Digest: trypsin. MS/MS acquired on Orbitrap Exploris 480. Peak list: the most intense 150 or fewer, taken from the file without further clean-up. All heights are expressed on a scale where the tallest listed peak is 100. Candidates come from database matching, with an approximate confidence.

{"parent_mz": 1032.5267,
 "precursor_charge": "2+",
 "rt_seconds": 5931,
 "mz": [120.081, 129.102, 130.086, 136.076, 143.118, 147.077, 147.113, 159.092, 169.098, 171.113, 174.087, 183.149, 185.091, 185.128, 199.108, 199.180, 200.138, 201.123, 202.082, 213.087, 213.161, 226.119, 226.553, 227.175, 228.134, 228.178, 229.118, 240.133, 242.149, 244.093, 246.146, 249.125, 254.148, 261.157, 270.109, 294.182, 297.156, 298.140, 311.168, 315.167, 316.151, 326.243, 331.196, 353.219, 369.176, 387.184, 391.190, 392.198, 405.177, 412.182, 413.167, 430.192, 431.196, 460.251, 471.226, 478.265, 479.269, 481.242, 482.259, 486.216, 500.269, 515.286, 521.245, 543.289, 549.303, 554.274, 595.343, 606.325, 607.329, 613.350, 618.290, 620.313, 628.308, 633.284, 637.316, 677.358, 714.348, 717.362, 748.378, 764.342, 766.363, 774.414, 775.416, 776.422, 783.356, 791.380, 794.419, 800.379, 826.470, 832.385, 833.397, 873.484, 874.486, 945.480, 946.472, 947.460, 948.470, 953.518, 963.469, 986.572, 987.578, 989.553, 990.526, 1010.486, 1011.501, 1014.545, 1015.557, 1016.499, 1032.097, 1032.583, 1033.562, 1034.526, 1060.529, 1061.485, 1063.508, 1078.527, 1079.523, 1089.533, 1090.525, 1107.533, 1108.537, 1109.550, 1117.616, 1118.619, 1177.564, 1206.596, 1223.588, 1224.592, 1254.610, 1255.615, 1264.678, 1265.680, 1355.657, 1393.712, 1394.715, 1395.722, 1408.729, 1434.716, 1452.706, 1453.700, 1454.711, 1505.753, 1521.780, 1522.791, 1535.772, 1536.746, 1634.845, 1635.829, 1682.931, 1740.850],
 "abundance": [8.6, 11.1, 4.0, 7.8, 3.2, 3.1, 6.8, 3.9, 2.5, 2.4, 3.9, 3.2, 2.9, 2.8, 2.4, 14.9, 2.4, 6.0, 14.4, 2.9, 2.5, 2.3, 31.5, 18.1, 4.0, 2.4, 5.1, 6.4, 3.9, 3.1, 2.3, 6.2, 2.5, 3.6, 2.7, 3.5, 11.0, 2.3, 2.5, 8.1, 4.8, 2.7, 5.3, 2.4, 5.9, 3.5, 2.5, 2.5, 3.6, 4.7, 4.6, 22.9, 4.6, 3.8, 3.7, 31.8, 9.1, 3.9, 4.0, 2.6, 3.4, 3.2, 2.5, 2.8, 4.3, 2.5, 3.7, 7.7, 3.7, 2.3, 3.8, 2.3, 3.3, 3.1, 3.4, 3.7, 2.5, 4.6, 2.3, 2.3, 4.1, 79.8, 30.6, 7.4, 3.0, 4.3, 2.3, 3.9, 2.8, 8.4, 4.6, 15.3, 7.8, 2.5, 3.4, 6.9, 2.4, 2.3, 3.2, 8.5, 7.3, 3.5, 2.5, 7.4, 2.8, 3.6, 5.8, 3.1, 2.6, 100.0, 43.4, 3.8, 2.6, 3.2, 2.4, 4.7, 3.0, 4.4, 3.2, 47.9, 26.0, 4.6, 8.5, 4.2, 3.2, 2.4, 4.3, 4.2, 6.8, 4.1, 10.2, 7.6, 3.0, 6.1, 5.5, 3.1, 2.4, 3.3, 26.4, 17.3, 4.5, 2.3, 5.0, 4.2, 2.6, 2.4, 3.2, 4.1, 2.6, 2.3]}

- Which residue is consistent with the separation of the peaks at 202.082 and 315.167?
  That is a gap of 113.085, so it matches leucine or isoleucine (L/I) (residue mass 113.084).

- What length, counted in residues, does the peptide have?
  Residues: 19.

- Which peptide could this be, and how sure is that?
  - NSLDIQEFMLVPAGAPSFK (prob. 99%)

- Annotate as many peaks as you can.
  immonium F 120.081; y1-H2O 129.102; y1-NH3 130.086; y1 147.113; internal PA 169.098; a2 174.087; internal PS 185.091; internal SL 201.123; b2 202.082; internal LV 213.161; internal PAG 226.119; internal LD 229.118; internal IQ 242.149; y2 294.182; b3-H2O 297.156; b3-NH3 298.140; b3 315.167; internal SLD 316.151; internal FML 392.198; internal QEF 405.177; b4-H2O 412.182; b4-NH3 413.167; b4 430.192; b4 isotope 431.196; y4-H2O 460.251; y4 478.265; y4 isotope 479.269; internal PAGAPS 481.242; internal DIQE 486.216; internal EFML 521.245; y5 549.303; y6 606.325; y6 isotope 607.329; y7 677.358; y8 774.414; y8 isotope 775.416; y8 2nd isotope 776.422; b7-NH3 783.356; b7 800.379; y9 873.484; y9 isotope 874.486; b8 947.460; b8 isotope 948.470; y10 986.572; y10 isotope 987.578; y11 1117.616; y11 isotope 1118.619; y12 1264.678; y12 isotope 1265.680; y13 1393.712; y13 isotope 1394.715; y13 2nd isotope 1395.722; y14 1521.780; y14 isotope 1522.791; y15 1634.845